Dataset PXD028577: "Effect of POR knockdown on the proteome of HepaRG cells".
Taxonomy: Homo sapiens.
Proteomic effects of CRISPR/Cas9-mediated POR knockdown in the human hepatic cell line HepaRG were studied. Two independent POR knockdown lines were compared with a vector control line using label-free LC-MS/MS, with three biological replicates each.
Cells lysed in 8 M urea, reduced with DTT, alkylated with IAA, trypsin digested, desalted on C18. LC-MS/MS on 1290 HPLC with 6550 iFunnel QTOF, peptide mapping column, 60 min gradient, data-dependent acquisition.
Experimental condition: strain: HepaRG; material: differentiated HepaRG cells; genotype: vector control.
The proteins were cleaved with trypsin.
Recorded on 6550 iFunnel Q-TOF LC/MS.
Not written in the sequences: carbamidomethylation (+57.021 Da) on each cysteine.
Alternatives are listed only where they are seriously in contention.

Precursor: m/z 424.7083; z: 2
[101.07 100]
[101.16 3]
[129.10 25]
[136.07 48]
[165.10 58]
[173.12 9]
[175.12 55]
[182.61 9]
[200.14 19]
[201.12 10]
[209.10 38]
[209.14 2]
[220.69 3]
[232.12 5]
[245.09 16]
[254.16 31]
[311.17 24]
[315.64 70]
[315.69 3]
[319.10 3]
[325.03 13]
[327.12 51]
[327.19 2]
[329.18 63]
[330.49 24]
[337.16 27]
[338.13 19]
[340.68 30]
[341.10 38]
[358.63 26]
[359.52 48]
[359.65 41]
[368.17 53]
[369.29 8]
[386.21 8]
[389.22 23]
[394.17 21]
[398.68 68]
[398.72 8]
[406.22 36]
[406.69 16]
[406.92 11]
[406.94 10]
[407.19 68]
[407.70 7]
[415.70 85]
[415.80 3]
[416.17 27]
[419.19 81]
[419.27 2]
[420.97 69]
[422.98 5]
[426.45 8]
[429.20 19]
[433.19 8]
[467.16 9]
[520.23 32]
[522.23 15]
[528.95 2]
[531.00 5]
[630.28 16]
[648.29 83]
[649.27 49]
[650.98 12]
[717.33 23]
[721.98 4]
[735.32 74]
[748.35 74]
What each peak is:
- 415.70: parent-H2O²⁺
- 648.29: y(5)
- 419.19: y(3)
- 735.32: y(6)
- 315.64: y(5)-H2O²⁺
- 329.18: b(3)
- 175.12: y(1)
- 368.17: y(6)²⁺
- 359.65: y(6)-NH3²⁺
- 520.23: y(4)
- 311.17: b(3)-H2O
- 630.28: y(5)-H2O
- 201.12: b(2)
- 173.12: a(2)
Best match: LSQTEDR
Confidence: very strong, 99%
Mods: none
Elemental formula: C33H57N11O15
Calculated monoisotopic mass: 847.4036 Da
Share of listed intensity explained: 36%
Cleavages seen: 5 of 6
Source protein: Disks large homolog 1 (DLG1, Q12959)
Residues whose order the peaks leave open: E5-D6